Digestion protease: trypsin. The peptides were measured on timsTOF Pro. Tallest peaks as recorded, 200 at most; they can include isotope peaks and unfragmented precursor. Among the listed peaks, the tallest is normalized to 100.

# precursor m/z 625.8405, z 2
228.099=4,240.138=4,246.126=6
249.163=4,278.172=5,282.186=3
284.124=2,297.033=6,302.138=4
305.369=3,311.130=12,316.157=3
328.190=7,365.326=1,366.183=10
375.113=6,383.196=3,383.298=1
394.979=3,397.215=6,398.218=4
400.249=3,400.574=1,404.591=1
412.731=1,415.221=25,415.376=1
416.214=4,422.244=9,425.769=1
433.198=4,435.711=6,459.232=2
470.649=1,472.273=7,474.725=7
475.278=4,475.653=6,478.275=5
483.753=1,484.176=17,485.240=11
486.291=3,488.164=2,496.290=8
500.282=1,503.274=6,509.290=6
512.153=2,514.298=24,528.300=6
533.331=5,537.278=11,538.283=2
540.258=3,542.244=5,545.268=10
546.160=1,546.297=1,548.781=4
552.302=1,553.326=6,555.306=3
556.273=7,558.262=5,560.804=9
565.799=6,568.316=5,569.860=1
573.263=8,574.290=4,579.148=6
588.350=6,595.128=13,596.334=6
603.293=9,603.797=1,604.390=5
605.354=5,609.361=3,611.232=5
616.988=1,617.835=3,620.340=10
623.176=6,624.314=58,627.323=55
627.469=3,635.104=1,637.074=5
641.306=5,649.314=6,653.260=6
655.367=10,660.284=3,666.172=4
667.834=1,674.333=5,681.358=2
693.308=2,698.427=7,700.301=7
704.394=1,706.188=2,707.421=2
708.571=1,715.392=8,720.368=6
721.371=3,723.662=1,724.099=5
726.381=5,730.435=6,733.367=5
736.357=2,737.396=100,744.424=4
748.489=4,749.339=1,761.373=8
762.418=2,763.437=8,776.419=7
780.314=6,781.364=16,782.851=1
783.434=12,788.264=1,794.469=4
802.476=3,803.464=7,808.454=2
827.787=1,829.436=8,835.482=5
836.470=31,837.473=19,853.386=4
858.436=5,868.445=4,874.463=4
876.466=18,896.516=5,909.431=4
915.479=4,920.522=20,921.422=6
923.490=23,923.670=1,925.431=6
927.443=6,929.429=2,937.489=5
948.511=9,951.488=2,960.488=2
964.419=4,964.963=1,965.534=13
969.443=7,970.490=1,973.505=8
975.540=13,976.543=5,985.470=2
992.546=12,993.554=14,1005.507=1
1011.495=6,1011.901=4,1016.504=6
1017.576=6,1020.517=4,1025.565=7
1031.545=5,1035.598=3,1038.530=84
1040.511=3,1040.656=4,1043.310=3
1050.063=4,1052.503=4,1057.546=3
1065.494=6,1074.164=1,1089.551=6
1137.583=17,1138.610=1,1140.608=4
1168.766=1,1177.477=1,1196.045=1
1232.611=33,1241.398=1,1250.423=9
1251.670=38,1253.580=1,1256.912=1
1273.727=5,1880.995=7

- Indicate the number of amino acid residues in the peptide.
  Its length is 11 residues.

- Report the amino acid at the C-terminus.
  R = arginine.

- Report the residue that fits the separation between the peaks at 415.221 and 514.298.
  The gap comes to 99.077. The residue that fits is valine (V), residue mass 99.068.

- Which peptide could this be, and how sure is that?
  IVDSVLSAYQR 0.99

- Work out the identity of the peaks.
  - y(4), 537.278
- y(6), 737.396
- y(7), 836.470
- y(8), 923.490
- y(9), 1038.530
- y(10), 1137.583
- b(3), 328.190
- b(4), 415.221
- b(5), 514.298
- b(9), 948.511
- y(6)-NH3, 720.368
- y(9)-H2O, 1020.517
- b(4)-H2O, 397.215
- b(6)-H2O, 609.361
- a(5), 486.291
- VDS-H2O internal, 284.124
- VDS internal, 302.138
- y(4) isotope, 538.283
- y(6)-NH3 isotope, 721.371
- y(7) isotope, 837.473

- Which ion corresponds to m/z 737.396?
  The ion y(6) accounts for m/z 737.396: the last 6 residues (LSAYQR), charge 1+.